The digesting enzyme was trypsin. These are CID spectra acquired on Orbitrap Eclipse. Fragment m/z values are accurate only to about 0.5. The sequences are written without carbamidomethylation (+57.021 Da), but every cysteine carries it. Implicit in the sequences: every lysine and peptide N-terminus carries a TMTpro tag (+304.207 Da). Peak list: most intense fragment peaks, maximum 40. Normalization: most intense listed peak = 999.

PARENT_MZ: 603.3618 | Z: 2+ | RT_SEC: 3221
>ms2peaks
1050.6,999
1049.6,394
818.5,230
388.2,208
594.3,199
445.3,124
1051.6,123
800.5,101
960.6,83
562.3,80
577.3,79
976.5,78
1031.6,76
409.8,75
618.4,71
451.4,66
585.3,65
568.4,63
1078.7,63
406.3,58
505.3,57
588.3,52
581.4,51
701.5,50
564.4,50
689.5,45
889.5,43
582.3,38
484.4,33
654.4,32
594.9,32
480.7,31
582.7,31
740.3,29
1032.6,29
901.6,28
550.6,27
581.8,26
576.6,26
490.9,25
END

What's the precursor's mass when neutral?
1204.709 Da, calculated as (m/z − 1.00728) × 2.

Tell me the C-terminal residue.
R, arginine.

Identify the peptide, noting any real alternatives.
TVIAEAAAR
Match probability: 99%

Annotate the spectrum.
- y4+, 388.2
- b1+, 406.3
- b2+, 505.3
- y6+, 588.3
- parent-H2O++, 594.3
- b3+, 618.4
- b4+, 689.5
- y7+, 701.5
- y8+ or b5-H2O+, 800.5
- b5+, 818.5
- b6+, 889.5
- b7+, 960.6
- b8+, 1031.6
- b8+ isotope, 1032.6